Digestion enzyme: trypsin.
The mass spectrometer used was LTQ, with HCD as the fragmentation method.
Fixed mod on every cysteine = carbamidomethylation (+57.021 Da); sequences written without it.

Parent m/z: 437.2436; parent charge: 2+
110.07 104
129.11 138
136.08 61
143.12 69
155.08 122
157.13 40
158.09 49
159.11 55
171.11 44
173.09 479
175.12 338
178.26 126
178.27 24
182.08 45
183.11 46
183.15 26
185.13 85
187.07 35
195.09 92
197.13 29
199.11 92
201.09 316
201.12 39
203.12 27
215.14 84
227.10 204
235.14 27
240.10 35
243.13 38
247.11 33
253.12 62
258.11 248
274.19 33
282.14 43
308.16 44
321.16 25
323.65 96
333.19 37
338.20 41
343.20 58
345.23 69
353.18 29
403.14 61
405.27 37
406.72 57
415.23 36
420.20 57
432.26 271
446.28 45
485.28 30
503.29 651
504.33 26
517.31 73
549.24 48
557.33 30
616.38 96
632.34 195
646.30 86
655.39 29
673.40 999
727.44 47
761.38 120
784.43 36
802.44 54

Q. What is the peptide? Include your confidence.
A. AEGLASAVR - 99%

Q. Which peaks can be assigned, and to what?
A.
mz,ion
175.12,y(1)+
274.19,y(2)+
345.23,y(3)+
432.26,y(4)+
503.29,y(5)+
616.38,y(6)+
673.40,y(7)+
802.44,y(8)+
201.09,b(2)+
258.11,b(3)+
158.09,y(1)-NH3+
485.28,y(5)-H2O+
655.39,y(7)-H2O+
784.43,y(8)-H2O+
240.10,b(3)-H2O+
353.18,b(4)-H2O+
173.09,a(2)+
143.12,int. GL-CO
157.13,int. LA-CO
171.11,int. GL
185.13,int. LA
187.07,int. EG
343.20,int. LASA

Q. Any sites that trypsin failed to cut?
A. No.

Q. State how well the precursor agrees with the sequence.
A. Referenced to the computed m/z of 437.2431, the error is +1.2 ppm.

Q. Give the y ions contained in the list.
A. y1, y2, y3, y4, y5, y6, y7 and y8.